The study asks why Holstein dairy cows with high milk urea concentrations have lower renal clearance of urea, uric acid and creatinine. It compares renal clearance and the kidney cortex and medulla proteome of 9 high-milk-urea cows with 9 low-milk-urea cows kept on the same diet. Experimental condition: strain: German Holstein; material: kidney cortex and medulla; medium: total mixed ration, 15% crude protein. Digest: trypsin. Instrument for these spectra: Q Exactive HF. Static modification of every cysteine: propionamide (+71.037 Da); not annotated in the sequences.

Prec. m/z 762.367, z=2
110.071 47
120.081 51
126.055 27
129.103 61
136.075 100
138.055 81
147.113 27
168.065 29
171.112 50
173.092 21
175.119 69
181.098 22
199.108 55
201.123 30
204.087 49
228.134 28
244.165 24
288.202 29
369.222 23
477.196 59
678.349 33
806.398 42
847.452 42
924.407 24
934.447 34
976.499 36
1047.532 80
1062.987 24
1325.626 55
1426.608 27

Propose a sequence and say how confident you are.
PTYDAEFQHFLR
Reliability: very strong, 99%
Runners-up: none close

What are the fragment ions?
[(136.075, "imm. Y"), (1047.532, "y8"), (175.119, "y1"), (477.196, "b4"), (1325.626, "y10"), (199.108, "b2"), (120.081, "imm. F"), (171.112, "a2"), (110.071, "imm. H"), (847.452, "y6"), (976.499, "y7"), (288.202, "y2"), (181.098, "b2-H2O")]

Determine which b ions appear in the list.
b2 and b4.